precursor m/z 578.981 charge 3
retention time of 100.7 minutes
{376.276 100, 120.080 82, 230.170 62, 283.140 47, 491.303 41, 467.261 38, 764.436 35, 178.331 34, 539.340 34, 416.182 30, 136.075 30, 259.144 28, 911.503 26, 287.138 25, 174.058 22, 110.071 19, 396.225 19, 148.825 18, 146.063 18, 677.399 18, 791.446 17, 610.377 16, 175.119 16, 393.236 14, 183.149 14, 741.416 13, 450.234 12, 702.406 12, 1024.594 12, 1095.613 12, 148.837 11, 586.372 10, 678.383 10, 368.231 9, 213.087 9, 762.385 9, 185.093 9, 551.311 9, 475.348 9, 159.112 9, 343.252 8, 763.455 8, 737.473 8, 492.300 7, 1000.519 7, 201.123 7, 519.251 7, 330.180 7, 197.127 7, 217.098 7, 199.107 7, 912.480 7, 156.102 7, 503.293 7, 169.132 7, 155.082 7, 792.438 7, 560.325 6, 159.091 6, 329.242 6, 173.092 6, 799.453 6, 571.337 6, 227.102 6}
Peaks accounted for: immonium F (120.080), a1 (146.063), b1 (174.058), a2 (217.098), intact tag (230.170), int PGQ (283.140), y1 (376.276), int PGQL (396.225), int PGQLA (467.261), y2 (491.303), y3-H2O (560.325), y4 (677.399), y5 (764.436), y6 (911.503), y7 (1024.594)
Peptide matches: {"(+42.01)-MAPGQLALFSVSDK(+229.16)": "99%"}
Chemical formula: C75[13C]4H128N17[15N]O23S
Calculated mass: 1733.9225 Da
Share of listed intensity explained: 47%
Bond coverage: 7 of 13
Organism: Homo sapiens
Residues whose order the peaks leave open: A2-A7, V11-S12

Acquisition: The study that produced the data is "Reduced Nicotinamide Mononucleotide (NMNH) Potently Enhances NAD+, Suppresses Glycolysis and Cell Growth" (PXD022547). The sample was taken from Homo sapiens. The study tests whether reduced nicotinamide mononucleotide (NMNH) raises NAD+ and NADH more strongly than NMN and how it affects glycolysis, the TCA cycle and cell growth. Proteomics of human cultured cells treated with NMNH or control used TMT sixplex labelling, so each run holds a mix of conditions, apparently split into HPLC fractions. Recorded for this sample: material: cultured cells. The sample was digested using trypsin. Peptides were fragmented with HCD and the spectra were recorded on Orbitrap Fusion Lumos.